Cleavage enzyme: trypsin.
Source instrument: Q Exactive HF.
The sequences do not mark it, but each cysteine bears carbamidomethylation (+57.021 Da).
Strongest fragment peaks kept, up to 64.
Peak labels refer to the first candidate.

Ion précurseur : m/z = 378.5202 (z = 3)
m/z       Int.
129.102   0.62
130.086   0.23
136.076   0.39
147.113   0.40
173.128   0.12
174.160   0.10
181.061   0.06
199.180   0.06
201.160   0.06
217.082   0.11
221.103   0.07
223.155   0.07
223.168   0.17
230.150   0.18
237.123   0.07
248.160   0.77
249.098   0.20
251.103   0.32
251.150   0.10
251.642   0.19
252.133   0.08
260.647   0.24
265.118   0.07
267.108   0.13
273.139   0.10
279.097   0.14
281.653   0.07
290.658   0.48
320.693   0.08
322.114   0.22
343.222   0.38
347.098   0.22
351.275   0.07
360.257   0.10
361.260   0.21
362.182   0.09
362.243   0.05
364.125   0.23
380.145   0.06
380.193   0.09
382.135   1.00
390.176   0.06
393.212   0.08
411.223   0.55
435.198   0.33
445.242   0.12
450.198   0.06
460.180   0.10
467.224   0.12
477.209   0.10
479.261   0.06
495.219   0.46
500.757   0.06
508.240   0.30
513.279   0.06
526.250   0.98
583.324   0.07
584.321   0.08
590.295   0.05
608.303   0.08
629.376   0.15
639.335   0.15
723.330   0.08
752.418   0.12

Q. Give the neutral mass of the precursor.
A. With 1.00728 as the proton mass, (m/z − 1.00728) × 3 = 1132.539 Da.

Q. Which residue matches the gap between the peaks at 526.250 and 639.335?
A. The gap comes to 113.085. The residue that fits is leucine or isoleucine (L/I), residue mass 113.084.

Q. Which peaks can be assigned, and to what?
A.
| m/z | ion |
|---|---|
| 129.102 | y1-18 |
| 130.086 | y1-17 |
| 136.076 | Imm-Y |
| 147.113 | y1 |
| 217.082 | a2 |
| 223.155 | int HL-28 |
| 230.150 | y2-18 |
| 237.123 | int YT-28 |
| 248.160 | y2 |
| 249.098 | int EH-18 |
| 251.103 | int DY-28 |
| 251.150 | int HL |
| 265.118 | int YT |
| 267.108 | int EH |
| 279.097 | int DY |
| 362.182 | int EHL-18 |
| 364.125 | b3-18 |
| 380.145 | int DYT |
| 380.193 | int EHL |
| 382.135 | b3 |
| 393.212 | y3-18 |
| 411.223 | y3 |
| 445.242 | y7^2+ |
| 467.224 | a4 |
| 477.209 | b4-18 |
| 479.261 | int HLID |
| 495.219 | b4 |
| 500.757 | y8-18^2+ |
| 508.240 | y4-18 |
| 526.250 | y4 |
| 590.295 | b5-18 |
| 608.303 | b5 |
| 639.335 | y5 |
| 723.330 | b6 |
| 752.418 | y6 |

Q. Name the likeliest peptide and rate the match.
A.
* N[+0.9840]EHLIDYTK (0.98)

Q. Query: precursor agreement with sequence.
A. The expected m/z is 378.5206, making the error -1.1 ppm.